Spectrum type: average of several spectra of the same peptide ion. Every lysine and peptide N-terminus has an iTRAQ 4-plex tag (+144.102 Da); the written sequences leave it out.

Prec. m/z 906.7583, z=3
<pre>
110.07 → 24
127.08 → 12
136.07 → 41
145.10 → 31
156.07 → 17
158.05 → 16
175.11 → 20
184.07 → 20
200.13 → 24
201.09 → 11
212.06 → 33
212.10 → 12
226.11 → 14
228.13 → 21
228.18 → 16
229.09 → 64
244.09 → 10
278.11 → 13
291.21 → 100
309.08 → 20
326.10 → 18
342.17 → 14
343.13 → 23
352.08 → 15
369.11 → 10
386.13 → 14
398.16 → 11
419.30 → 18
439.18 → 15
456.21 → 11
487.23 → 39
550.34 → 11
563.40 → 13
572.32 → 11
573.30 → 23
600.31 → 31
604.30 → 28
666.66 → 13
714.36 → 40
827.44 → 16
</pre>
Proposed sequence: NNNNNNNMYIPTNLNNM(+15.99)NYK
Reliability: very low
Lower-ranked matches: NNNNNNNM(+15.99)YIPTNLNNMNYK (very low)
Positional isomers that this scan does not fully resolve.
Assigned peaks, taking the likeliest candidate:
y1 291.21
b3 487.23

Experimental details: Sample: Plasmodium falciparum. These are HCD spectra.